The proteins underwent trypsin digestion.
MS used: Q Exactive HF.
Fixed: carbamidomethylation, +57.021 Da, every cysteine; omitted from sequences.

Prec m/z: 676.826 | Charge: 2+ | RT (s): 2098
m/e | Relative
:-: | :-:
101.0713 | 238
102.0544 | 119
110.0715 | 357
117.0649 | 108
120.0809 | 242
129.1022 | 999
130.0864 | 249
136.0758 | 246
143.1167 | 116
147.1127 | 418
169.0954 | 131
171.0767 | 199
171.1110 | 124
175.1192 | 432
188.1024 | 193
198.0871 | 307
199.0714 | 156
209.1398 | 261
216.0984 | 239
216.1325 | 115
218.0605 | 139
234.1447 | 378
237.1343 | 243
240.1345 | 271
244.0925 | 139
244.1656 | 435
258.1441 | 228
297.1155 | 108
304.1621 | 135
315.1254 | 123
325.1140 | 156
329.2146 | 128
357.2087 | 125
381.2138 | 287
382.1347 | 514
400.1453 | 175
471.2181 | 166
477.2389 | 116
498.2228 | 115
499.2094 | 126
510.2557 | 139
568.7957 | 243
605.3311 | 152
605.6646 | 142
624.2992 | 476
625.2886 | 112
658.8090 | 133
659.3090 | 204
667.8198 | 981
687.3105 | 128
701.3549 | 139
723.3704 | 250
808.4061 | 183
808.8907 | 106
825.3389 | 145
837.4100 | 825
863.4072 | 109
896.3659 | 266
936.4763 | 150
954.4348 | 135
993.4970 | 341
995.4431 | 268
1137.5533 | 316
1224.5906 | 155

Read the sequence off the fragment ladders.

Neutral mass 1351.637 Da (precursor m/z 676.826, 2+).

y series read C-terminus first; origin at water plus a proton (19.018):
y1 147.1127: +128.0949 = K
y2 234.1447: +87.0320 = S
y3 381.2138: +147.0691 = F
y4 510.2557: +129.0419 = E
y5 624.2992: +114.0435 = N
y6 723.3704: +99.0712 = V
y7 837.4100: +114.0396 = N
y8 936.4763: +99.0663 = V
y9 993.4970: +57.0207 = G
y11 1137.5533: +144.0563 = a gap (could be G + S, in either order)
y12 1224.5906: +87.0373 = S
Last y ion to MH+: 128.05 = Q

These steps get as far as QS[144.0563 Da]GVNVNEFSK, leaving the gaps open.

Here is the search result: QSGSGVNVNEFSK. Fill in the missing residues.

GS weighs 144.053, for the gap of 144.0563.
The peptide's calculated mass is 1351.637 Da.

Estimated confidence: 99%
Labelled peaks:
- 101.0713: a1
- 102.0544: imm. E
- 120.0809: imm. F
- 129.1022: y1-H2O
- 130.0864: y1-NH3
- 147.1127: y1
- 188.1024: a2
- 198.0871: b2-H2O
- 199.0714: b2-NH3
- 216.0984: b2
- 216.1325: y2-H2O
- 234.1447: y2
- 244.0925: internal-NE
- 381.2138: y3
- 400.1453: b5-NH3
- 499.2094: b6-NH3
- 510.2557: y4
- 624.2992: y5
- 667.8198: prec-H2O++
- 723.3704: y6
- 837.4100: y7
- 936.4763: y8
- 954.4348: b10-H2O
- 993.4970: y9
- 1137.5533: y11
- 1224.5906: y12